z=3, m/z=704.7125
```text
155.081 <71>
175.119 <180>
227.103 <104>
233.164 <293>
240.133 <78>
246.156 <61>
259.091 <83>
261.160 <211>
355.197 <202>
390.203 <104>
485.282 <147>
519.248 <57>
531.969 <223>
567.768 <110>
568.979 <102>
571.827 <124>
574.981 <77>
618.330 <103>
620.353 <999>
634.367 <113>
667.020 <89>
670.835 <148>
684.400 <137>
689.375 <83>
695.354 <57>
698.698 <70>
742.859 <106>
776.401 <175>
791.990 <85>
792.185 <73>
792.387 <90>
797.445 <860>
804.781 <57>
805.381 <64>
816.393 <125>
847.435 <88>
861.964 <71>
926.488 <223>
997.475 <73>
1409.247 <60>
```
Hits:
  LFEEPEKPPPTGRPPAPPR | fairly confident
Mods: none
Mass error: -0.3 ppm
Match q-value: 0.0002
Protein's organism: Homo sapiens
Stretches of unproven order: P5-E6, P9-R13, P14-P18
Identified fragments:
```text
155.081 <71> ?
175.119 <180> y1
227.103 <104> internal EP
233.164 <293> a2
240.133 <78> ?
246.156 <61> ?
259.091 <83> internal EE
261.160 <211> b2
355.197 <202> internal PEK
390.203 <104> b3
485.282 <147> ?
519.248 <57> b4
531.969 <223> ?
567.768 <110> ?
568.979 <102> ?
571.827 <124> y11^2
574.981 <77> y16^3
618.330 <103> ?
620.353 <999> y12^2
634.367 <113> y6
667.020 <89> y18^3
670.835 <148> ?
684.400 <137> y13^2
689.375 <83> ?
695.354 <57> ?
698.698 <70> ?
742.859 <106> ?
776.401 <175> ?
791.990 <85> ?
792.185 <73> ?
792.387 <90> ?
797.445 <860> y15^2
804.781 <57> ?
805.381 <64> ?
816.393 <125> ?
847.435 <88> ?
861.964 <71> y16^2
926.488 <223> y17^2
997.475 <73> ?
1409.247 <60> ?
```

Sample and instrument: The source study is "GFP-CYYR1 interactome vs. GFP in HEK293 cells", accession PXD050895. Source species: Homo sapiens. Sample details: strain: HEK293; material: cell lysate; extract: GFP-Trap affinity pull-down. For digestion, trypsin was used. The mass spectrometer used was Q Exactive HF-X, with HCD as the fragmentation method.